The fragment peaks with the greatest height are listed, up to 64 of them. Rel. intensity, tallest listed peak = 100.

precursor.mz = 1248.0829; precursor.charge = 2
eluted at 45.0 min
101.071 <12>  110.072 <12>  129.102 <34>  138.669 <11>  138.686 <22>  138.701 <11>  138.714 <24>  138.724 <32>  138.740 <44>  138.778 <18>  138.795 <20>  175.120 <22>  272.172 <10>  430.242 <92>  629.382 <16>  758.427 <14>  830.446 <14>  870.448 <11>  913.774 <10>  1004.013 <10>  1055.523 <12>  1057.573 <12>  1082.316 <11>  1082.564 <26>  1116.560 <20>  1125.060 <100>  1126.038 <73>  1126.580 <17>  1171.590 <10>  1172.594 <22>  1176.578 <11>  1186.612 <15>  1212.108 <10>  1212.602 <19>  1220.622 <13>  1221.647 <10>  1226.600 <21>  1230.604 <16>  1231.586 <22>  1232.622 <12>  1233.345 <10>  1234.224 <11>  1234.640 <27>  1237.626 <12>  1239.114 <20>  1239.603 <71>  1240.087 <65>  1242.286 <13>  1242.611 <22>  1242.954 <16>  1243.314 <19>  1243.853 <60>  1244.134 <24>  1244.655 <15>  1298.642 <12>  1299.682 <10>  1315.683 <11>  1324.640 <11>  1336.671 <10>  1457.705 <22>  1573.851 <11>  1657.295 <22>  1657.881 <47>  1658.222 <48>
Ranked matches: {"MDNQLQFCTVEEAVEEIRQGR": "probable"}
Modified residues: none
Chemical formula: C103H167N31O37S2
Theoretical neutral mass: 2494.1581 Da
Mass error: -2.7 ppm
Bonds covered: 8 of 20
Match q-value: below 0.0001
Neutral mass: 2494.151 Da
Peak annotations: 101.071 Q immonium | 175.120 y1 | 629.382 y5 | 758.427 y6 | 870.448 y7-NH3 | 1004.013 y17++ | 1057.573 y9 | 1116.560 y19-NH3++ | 1125.060 y19++ | 1186.612 y10 | 1298.642 y11-NH3 | 1315.683 y11

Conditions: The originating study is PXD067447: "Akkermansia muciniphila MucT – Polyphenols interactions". The sample was taken from Akkermansia muciniphila ATCC BAA-835. Sample conditions: strain: MucT (ATCC BAA-835); material: cells; medium: basal medium; treatment: vehicle control; time: 21 h. The enzyme used for digestion was trypsin. Run on Orbitrap Exploris 480, fragmented with HCD.